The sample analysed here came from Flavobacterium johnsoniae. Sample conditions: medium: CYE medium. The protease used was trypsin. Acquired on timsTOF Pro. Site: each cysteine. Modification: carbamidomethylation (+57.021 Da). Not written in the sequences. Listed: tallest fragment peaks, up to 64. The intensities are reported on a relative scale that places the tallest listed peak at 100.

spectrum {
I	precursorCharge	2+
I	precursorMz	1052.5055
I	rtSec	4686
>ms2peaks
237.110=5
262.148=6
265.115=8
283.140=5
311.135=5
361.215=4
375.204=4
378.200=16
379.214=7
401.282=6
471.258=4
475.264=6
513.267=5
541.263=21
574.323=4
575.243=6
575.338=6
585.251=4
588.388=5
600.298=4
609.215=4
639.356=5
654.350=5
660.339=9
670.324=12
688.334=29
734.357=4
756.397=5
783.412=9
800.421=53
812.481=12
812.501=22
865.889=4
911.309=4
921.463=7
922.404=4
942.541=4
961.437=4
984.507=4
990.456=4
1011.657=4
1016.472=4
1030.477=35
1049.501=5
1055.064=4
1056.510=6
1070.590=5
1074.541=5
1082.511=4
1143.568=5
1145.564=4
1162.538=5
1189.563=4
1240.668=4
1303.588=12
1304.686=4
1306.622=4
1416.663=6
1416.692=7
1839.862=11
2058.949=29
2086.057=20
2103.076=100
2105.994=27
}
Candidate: TYLYFICIDDPEVNVSR
Est. probability: 99%
Competing matches: none close
PTMs: only the fixed ones
Formula: C95H142N22O30S
Precursor error: -0.9 ppm
Intensity explained: 42%
Bond coverage: 13 of 16
Protein: Predicted ABC-type ATPase (SAMN05444388_12332, A0A1M5W5T4)
Position in protein: 150-166
Organism: Flavobacterium johnsoniae
Residues the ladder does not order: T1-Y2, P11-E12, S16-R17
Fragment annotation:
y2 262.148
b2 265.115
y3 361.215
b3 378.200
y4 475.264
a4 513.267
b4 541.263
y5 574.323
a5 660.339
b5-H2O 670.324
b5 688.334
b6-H2O 783.412
y7 800.421
b7 961.437
y9 1030.477
b8-H2O 1056.510
b8 1074.541
y10 1143.568
b9 1189.563
y11 1303.588
y12 1416.692
y15 1839.862